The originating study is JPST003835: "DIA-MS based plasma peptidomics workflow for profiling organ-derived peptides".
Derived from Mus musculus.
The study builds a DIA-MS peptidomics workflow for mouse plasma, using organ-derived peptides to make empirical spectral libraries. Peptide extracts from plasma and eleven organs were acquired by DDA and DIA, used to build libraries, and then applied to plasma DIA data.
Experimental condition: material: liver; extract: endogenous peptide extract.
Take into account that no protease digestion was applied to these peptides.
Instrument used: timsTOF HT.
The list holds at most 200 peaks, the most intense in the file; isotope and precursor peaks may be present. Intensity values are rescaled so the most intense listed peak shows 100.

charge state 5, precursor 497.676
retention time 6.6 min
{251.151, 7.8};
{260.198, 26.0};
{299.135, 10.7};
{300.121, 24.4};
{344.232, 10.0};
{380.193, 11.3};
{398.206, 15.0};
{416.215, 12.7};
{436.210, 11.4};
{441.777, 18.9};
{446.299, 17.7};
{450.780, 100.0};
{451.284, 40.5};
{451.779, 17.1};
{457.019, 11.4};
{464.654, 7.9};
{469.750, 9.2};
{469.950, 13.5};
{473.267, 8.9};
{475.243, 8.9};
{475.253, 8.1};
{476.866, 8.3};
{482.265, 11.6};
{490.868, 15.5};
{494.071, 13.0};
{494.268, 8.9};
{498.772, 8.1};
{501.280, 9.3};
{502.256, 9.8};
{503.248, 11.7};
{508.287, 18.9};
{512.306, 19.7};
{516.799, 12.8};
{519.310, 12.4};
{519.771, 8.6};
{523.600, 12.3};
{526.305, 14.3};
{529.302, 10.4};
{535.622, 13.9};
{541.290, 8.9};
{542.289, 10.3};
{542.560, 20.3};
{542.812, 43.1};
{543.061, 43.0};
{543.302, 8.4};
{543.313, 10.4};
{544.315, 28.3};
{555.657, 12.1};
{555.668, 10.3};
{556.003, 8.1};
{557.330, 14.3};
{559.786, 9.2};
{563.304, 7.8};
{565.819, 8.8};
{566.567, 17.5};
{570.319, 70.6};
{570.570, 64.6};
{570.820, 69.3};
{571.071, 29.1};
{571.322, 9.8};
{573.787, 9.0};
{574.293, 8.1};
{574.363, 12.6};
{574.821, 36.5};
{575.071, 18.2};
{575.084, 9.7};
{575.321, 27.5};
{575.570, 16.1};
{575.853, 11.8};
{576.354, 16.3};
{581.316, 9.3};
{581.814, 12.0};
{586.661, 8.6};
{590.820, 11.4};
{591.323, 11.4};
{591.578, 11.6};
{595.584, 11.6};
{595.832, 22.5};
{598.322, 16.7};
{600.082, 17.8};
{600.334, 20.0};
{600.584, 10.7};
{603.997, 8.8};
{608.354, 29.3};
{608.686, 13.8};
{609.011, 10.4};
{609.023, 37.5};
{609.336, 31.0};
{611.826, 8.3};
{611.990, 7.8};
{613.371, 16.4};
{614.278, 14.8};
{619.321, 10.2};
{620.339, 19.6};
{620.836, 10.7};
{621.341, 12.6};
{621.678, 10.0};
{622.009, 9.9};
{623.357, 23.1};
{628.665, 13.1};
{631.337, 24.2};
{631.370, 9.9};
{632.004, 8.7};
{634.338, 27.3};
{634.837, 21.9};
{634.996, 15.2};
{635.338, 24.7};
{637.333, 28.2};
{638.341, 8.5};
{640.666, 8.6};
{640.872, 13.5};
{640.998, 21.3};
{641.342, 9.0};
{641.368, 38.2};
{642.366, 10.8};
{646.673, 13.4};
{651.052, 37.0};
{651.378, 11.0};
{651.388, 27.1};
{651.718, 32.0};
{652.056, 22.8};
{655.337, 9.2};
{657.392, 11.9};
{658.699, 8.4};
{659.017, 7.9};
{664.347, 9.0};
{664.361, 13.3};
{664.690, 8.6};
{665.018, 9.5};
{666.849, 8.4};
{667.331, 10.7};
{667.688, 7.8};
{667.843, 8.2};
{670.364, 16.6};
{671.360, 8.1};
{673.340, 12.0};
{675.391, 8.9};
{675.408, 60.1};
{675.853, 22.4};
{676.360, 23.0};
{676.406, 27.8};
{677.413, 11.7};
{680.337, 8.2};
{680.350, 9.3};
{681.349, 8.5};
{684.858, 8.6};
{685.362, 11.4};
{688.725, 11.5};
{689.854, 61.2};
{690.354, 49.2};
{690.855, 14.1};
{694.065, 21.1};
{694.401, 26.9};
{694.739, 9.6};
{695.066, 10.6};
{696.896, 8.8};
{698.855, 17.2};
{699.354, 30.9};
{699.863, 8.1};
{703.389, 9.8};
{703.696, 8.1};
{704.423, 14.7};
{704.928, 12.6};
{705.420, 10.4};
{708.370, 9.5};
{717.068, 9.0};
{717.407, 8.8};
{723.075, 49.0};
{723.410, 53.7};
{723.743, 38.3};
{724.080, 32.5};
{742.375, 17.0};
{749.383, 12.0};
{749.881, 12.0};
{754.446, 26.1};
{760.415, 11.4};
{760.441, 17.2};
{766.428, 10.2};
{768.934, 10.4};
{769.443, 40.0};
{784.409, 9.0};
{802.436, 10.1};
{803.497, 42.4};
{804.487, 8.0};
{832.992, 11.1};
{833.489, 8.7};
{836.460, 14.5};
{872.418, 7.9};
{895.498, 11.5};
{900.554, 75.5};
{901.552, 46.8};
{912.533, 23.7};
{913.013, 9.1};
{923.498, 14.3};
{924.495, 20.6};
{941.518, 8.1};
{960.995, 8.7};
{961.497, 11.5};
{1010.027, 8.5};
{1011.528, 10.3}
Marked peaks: y2 +LK = 260.198; y4 +SV = 446.299; y5 +Q = 574.363; y6 +T = 675.408; y7 +K = 803.497; y8 +P = 900.554; y8++ = 450.780; y9++ +H = 519.310; y10++ +L = 575.853; y12++ +KE = 704.423; y12+++ = 469.950; y14++ +KE = 832.992; y14+++ = 555.657; y16+++ +SA = 608.354; y17+++ +K = 651.052; y18+++ +E = 694.065; y19+++ +S = 723.075; b18+++ = 680.350; y5-NH3 = 557.330; y6-H2O = 657.392; y8-H2O++ = 441.777; y11-H2O++ = 631.370; b3-H2O = 300.121; p-H2O^5 = 494.071; p-NH3^5 = 494.268; int ELH = 380.193; int EKSA = 416.215; int KELH = 508.287; int PKTQSV = 641.368; y8++ M+1 = 451.284; y10++ M+1 = 576.354; y16+++ M+1 = 608.686; int PKTQSV M+1 = 642.366; y17+++ M+1 = 651.388; y17+++ M+2 = 651.718; y17+++ M+3 = 652.056; y6 M+1 = 676.406; y6 M+2 = 677.413; y18+++ M+1 = 694.401; y18+++ M+2 = 694.739; y12++ M+1 = 704.928; y19+++ M+1 = 723.410; y19+++ M+2 = 723.743; y19+++ M+3 = 724.080; y14++ M+1 = 833.489; y8 M+1 = 901.552
Putative IDs: {"STESEKSAKEKELHPKTQSVLK": "high"}
Mods: none
Monoisotopic mass: 2483.3231 Da
Matched intensity: 33%
Cleavages seen: 14 of 21
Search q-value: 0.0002
Precursor neutral mass: 2483.344 Da
Order taken from the database: S1-E3, S7-A8, K9-E10, K11-E12, S19-V20, L21-K22